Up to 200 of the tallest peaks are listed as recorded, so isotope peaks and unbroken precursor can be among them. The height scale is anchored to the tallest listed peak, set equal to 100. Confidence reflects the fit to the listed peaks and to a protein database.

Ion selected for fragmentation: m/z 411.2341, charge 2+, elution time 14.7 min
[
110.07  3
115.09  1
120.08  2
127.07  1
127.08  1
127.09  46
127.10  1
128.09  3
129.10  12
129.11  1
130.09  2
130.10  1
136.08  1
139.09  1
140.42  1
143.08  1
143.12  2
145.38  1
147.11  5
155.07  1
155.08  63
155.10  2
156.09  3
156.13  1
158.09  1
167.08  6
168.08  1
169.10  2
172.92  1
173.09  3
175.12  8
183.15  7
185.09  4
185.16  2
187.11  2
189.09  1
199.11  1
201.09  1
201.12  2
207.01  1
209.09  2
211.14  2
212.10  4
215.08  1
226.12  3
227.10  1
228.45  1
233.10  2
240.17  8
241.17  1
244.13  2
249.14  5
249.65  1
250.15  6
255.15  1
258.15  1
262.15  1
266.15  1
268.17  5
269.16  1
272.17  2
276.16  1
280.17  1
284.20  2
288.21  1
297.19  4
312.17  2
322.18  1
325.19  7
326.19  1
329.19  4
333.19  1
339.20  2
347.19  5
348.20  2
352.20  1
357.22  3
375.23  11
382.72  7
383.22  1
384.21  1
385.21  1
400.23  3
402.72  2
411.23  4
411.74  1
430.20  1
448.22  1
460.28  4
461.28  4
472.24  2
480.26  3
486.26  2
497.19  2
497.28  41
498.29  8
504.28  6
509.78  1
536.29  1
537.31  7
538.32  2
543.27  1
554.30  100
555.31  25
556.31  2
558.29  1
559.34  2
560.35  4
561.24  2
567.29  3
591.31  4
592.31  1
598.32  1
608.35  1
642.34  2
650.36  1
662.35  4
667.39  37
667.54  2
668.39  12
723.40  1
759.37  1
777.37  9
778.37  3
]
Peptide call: GPIGPAGPR [99%]
Chemical formula: C36H60N12O10; Share of listed intensity explained: 69%; Bond coverage: 8 of 8; Observed mass: 820.454 Da
Fragment matches: {"127.09": "a2", "128.09": "a2 isotope", "129.11": "Imm-R", "155.08": "b2", "156.09": "b2 isotope", "158.09": "y1-NH3", "169.10": "internal PA", "175.12": "y1", "183.15": "internal PI-CO", "211.14": "internal PI", "226.12": "internal GPA", "240.17": "a3", "241.17": "a3 isotope", "249.14": "y5^2+", "249.65": "y5^2+ isotope", "250.15": "b3-H2O", "255.15": "y2-NH3", "268.17": "b3", "272.17": "y2", "297.19": "a4", "312.17": "y3-NH3", "325.19": "b4", "326.19": "b4 isotope", "329.19": "y3", "382.72": "y8^2+", "383.22": "y8^2+ isotope", "400.23": "y4", "402.72": "parent-NH3^2+", "411.23": "parent^2+", "411.74": "parent^2+ isotope", "480.26": "y5-NH3", "497.28": "y5", "498.29": "y5 isotope", "554.30": "y6", "555.31": "y6 isotope", "556.31": "y6 2nd isotope", "650.36": "y7-NH3", "667.39": "y7", "668.39": "y7 isotope"}

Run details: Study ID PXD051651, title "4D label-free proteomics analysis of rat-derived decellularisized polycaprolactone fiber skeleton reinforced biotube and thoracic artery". Biological source: Rattus norvegicus. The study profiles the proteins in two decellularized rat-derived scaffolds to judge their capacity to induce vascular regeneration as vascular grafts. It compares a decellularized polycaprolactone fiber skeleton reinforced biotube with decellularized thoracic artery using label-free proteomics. The protein sample was treated with trypsin for digestion. The instrument in this experiment was Orbitrap Fusion; ions were fragmented by HCD.